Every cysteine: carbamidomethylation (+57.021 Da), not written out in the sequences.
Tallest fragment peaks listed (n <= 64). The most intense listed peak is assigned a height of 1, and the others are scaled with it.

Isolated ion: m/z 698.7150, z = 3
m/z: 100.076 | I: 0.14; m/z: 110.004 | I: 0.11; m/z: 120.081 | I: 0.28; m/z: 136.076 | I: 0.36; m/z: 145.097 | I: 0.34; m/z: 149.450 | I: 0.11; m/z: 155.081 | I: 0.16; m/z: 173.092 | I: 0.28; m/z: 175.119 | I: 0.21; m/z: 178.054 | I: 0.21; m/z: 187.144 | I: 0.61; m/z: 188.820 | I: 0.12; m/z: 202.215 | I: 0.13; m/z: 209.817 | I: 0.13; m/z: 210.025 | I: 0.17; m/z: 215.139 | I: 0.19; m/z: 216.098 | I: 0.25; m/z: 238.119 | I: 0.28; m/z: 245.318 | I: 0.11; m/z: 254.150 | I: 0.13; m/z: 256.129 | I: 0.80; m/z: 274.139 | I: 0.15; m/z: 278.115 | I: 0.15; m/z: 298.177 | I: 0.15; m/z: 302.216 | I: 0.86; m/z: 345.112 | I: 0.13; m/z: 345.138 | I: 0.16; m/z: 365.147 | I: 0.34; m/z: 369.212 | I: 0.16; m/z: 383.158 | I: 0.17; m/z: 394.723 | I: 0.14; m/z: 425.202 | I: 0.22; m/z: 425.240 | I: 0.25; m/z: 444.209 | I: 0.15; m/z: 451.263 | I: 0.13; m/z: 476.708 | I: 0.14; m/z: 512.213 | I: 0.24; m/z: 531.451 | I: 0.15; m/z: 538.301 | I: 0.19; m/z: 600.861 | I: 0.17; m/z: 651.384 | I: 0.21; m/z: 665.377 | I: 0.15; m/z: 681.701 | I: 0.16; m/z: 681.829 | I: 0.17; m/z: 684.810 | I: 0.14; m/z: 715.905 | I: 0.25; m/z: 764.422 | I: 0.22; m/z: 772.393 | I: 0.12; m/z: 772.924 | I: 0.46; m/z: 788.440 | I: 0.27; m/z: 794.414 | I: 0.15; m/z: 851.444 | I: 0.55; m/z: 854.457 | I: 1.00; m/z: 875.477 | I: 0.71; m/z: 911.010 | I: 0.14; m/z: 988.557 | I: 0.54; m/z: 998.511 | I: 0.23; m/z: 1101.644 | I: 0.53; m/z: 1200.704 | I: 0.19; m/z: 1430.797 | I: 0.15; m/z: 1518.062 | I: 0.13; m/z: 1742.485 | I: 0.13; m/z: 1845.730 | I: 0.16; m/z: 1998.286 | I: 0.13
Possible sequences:
1. ATTLYNTEVLLSHLSYLR - 99%
Modifications: none
Chemical formula: C95H152N24O29
Calculated mass: 2093.1157 Da
Mass error: +3.6 ppm
Share of listed intensity explained: 59%
Cleavages seen: 15 of 17
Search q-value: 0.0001
Protein match: Friend leukemia integration 1 transcription factor (FLI1, Q01543)
Position in protein: 178-195
Taxon: Homo sapiens
Observed mass: 2093.123 Da
Residues the ladder does not order: A1-T2, Y16-L17
Labelled peaks:
136.076	imm. Y
145.097	a2
155.081	b2-H2O
173.092	b2
175.119	y1
187.144	TL-CO internal
215.139	TL internal
216.098	NT internal
256.129	b3-H2O
274.139	b3
278.115	YN internal
345.138	NTE internal
369.212	b4-H2O
394.723	y6^2
444.209	NTEV internal
451.263	y3
538.301	y4
600.861	y10^2
651.384	y5
665.377	y11^2
715.905	y12^2
764.422	y13-NH3^2
772.924	y13^2
788.440	y6
854.457	y14^2
875.477	y7
911.010	y15^2
988.557	y8
1101.644	y9
1200.704	y10
1430.797	y12

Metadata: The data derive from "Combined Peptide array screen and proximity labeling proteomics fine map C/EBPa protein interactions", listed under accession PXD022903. The origin of the sample is Homo sapiens. Proteolysis was carried out with trypsin. MS/MS fragmentation: HCD.